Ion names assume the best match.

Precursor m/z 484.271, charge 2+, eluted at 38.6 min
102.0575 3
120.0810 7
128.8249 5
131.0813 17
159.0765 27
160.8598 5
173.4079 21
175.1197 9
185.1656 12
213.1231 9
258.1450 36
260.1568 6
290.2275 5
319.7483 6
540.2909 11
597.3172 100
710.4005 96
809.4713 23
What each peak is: 175.12 (y1) | 540.29 (y4) | 597.32 (y5) | 710.40 (y6) | 809.47 (y7) | 159.08 (b2) | 258.15 (b3) | 131.08 (a2) | 120.08 (imm. F)
Top hit: SAVLGFFAR
Posterior probability: 99%
Other possibilities: none in contention
Modified residues: none
Calculated mass: 966.5287 Da
Matched intensity: 82%
Cleavages seen: 5 of 8
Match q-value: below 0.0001
Protein: Dephospho-CoA kinase (coaE, A0A0D8FRL1)
Residues: 22-30
Protein's organism: Ferrimicrobium acidiphilum
Precursor neutral mass: 966.527 Da
Residues whose order the peaks leave open: S1-A2, F6-A8

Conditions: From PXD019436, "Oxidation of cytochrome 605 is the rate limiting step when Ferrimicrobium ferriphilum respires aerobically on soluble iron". This one is from Ferrimicrobium acidiphilum DSM 19497. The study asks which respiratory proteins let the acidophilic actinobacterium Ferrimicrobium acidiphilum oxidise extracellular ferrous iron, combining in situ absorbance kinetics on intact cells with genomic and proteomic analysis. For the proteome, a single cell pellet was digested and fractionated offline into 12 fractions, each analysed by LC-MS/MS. Proteolytic enzyme: trypsin. Spectra were acquired by HCD fragmentation; the instrument was Orbitrap Fusion.